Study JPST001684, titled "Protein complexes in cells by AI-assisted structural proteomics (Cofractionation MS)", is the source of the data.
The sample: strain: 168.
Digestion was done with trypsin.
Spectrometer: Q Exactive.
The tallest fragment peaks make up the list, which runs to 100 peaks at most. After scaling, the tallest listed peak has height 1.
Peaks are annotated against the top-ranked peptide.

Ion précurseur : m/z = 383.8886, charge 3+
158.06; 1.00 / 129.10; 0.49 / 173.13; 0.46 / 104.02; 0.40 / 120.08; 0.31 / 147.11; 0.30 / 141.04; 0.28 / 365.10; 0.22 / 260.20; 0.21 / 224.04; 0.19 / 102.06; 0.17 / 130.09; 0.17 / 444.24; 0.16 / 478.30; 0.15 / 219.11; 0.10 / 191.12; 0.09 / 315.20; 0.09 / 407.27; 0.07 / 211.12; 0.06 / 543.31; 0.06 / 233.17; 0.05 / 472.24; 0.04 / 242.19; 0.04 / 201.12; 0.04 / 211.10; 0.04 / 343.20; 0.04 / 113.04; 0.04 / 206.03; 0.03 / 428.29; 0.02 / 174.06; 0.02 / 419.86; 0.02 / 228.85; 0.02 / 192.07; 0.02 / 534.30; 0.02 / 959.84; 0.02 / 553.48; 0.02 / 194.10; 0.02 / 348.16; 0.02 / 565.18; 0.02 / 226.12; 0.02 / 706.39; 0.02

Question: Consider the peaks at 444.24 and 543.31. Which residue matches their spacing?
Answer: The two peaks differ by 99.07; this matches valine (V), residue mass 99.07.

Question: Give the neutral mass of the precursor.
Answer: First m/z − 1.00728, then × 3: 1148.644 Da.

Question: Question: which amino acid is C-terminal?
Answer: The residue is lysine (K).

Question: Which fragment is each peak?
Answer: 102.06 [Imm-E] | 120.08 [Imm-F] | 129.10 [y1-H2O] | 130.09 [y1-NH3] | 147.11 [y1] | 173.13 [a2] | 201.12 [b2] | 242.19 [y2-H2O] | 260.20 [y2] | 343.20 [int. KDV] | 348.16 [int. EAF] | 407.27 [y3] | 444.24 [b4] | 472.24 [int. KDVE] | 478.30 [y4] | 543.31 [b5]

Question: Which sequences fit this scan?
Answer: SLKDVEAFLK, probability 99%